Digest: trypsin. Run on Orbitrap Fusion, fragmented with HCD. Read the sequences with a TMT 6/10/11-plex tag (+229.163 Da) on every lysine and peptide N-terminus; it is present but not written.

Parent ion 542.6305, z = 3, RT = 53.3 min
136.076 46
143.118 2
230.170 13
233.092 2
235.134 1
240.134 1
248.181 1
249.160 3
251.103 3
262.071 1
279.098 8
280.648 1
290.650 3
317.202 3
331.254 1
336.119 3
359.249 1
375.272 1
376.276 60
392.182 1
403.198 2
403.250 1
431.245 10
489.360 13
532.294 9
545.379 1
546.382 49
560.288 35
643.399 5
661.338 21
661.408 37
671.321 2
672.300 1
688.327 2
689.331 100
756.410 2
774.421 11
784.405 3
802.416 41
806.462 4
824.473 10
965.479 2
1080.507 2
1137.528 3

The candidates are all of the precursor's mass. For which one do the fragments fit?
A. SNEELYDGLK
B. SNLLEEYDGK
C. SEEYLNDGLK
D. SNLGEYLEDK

Selected: A, SNEELYDGLK.

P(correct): 0.99
Fragment ions: 136.076 imm Y | 230.170 intact tag | 251.103 int. YD-CO | 279.098 int. YD | 317.202 b1 | 336.119 int. YDG | 359.249 y1-NH3 | 376.276 y1 | 392.182 int. LYD | 403.250 a2 | 431.245 b2 | 489.360 y2 | 532.294 a3 | 546.382 y3 | 560.288 b3 | 643.399 y4-H2O | 661.338 a4 | 661.408 y4 | 671.321 b4-H2O | 672.300 b4-NH3 | 689.331 b4 | 774.421 a5 | 784.405 b5-H2O | 802.416 b5 | 806.462 y5-H2O | 824.473 y5 | 965.479 b6 | 1080.507 b7 | 1137.528 b8